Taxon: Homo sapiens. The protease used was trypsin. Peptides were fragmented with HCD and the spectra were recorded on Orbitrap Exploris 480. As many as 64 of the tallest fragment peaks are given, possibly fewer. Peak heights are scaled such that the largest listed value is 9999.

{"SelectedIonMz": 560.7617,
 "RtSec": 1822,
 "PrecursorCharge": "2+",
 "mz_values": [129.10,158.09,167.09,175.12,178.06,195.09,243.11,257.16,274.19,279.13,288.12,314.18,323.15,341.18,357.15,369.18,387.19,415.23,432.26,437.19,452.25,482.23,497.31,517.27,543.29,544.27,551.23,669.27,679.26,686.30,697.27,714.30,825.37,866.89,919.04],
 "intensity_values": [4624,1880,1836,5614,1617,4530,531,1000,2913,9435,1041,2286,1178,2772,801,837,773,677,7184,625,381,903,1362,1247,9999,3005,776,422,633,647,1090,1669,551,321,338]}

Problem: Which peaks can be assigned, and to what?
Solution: 167.09 a(2); 195.09 b(2); 279.13 y(2); 323.15 b(3); 357.15 internal QNN; 437.19 b(4); 551.23 b(5); 686.30 a(6); 697.27 b(6)-NH3; 714.30 b(6); 825.37 b(7)-NH3

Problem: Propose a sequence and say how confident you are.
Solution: GHQNNYKPY [99%]